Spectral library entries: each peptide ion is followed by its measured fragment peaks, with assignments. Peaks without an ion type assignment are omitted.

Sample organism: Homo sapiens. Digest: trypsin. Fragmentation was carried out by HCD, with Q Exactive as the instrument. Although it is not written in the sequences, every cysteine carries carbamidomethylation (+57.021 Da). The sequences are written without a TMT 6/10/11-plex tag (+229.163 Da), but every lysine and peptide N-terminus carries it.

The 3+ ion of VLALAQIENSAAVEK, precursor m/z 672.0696
<pre>
159.077 ... 3 int. SA
184.072 ... 3 int. NS-H2O
200.103 ... 11 int. AQ
202.083 ... 8 int. NS
215.139 ... 6 int. IE-CO
226.082 ... 4 int. EN-H2O
230.170 ... 47 cleaved tag
242.150 ... 3 int. QI
243.134 ... 6 int. IE
244.093 ... 3 int. EN
273.120 ... 3 int. NSA
301.244 ... 6 a1
313.187 ... 3 int. LAQ
329.239 ... 14 b1
376.276 ... 62 y1
442.323 ... 23 b2
485.364 ... 3 a3
487.309 ... 8 y2-H2O
505.319 ... 71 y2
513.361 ... 63 b3
598.448 ... 5 a4
604.388 ... 44 y3
626.445 ... 95 b4
675.425 ... 47 y4
697.482 ... 60 b5
746.462 ... 17 y5
797.544 ... 9 a6
825.541 ... 100 b6
833.493 ... 10 y6
930.514 ... 4 y7-NH3
938.625 ... 16 b7
947.537 ... 10 y7
1067.666 ... 9 b8
1076.577 ... 4 y8
</pre>
Estimated confidence: 99%

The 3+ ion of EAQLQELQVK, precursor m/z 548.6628
<pre>
230.170 ... 32 cleaved tag
240.097 ... 4 int. QE-H2O
242.150 ... 8 int. QL
258.108 ... 7 int. QE
331.218 ... 5 a1
359.213 ... 14 b1
359.248 ... 2 y1-NH3
371.192 ... 3 int. LQE
376.275 ... 71 y1
402.256 ... 3 a2
430.250 ... 26 b2
475.344 ... 45 y2
530.315 ... 14 a3
558.308 ... 100 b3
585.390 ... 4 y3-H2O
586.377 ... 17 y3-NH3
603.403 ... 33 y3
643.398 ... 6 a4
654.367 ... 6 b4-NH3
671.392 ... 38 b4
716.489 ... 8 y4
771.456 ... 6 a5
799.452 ... 23 b5
845.530 ... 8 y5
900.493 ... 6 a6
928.494 ... 28 b6
1041.578 ... 3 b7
</pre>
Estimated confidence: 99%

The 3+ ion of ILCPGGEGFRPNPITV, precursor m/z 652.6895
<pre>
120.081 ... 36 imm(F)
133.043 ... 11 imm(C(cam))
155.082 ... 6 int. PG
201.124 ... 7 y2-H2O
212.104 ... 15 int. PN
215.140 ... 6 int. IT
219.134 ... 34 y2
230.171 ... 68 cleaved tag
312.192 ... 5 int. PIT
315.260 ... 21 a1
341.146 ... 16 int. PGGE
343.255 ... 50 b1
428.345 ... 4 a2
456.339 ... 58 b2
588.376 ... 20 a3
616.370 ... 66 b3
658.855 ... 10 b10^2+
764.402 ... 100 b12^2+
770.450 ... 6 b5
812.929 ... 8 b13^2+
827.471 ... 7 b6
956.509 ... 7 b7
1013.530 ... 4 b8
</pre>
Estimated confidence: 99%